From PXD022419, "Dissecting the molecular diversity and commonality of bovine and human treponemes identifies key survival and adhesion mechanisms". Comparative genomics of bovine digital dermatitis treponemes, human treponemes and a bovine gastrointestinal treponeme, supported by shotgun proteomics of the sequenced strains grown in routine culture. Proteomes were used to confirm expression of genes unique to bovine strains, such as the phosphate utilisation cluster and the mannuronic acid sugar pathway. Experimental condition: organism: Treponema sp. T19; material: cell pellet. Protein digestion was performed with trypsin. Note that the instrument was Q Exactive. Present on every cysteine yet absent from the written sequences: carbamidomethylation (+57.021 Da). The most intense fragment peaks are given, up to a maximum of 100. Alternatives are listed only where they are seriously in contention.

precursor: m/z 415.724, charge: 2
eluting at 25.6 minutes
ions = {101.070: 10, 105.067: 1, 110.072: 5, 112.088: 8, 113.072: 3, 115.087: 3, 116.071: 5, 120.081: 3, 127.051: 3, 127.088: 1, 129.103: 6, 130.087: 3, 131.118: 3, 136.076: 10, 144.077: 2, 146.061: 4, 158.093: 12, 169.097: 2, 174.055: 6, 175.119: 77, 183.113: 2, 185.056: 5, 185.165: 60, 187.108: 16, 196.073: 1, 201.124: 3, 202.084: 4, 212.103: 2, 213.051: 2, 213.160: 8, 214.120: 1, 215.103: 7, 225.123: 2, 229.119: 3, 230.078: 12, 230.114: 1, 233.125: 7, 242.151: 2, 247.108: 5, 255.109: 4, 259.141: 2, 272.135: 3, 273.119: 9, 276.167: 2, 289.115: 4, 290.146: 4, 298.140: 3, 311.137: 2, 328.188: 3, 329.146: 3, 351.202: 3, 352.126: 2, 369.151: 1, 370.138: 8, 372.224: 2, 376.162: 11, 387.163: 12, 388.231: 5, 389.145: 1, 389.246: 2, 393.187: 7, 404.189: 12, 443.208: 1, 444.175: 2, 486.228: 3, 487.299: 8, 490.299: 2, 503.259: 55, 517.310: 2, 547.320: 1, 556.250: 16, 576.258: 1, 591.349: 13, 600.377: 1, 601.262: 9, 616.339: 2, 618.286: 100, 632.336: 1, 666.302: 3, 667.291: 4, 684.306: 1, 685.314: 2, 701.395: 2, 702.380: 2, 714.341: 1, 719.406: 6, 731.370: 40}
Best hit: VLDVNDR (prob. 0.99)
Mods: none
Chemical formula: C34H59N11O13
Monoisotopic mass: 829.4294 Da
Intensity explained: 68%
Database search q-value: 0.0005
Residues whose order the peaks leave open: none
Annotation: 112.088 = imm(R-NH3), 158.093 = y1-NH3, 175.119 = y1, 185.165 = a2, 187.108 = DV-CO internal, 201.124 = LD-CO internal, 202.084 = ND-CO internal, 213.160 = b2, 214.120 = VN internal, 215.103 = DV internal, 229.119 = LD internal, 230.078 = ND internal, 272.135 = y2-H2O, 273.119 = y2-NH3, 290.146 = y2, 328.188 = b3, 329.146 = DVN internal, 387.163 = y3-NH3, 404.189 = y3, 444.175 = DVND internal, 486.228 = y4-NH3, 503.259 = y4, 601.262 = y5-NH3, 618.286 = y5, 714.341 = y6-NH3, 731.370 = y6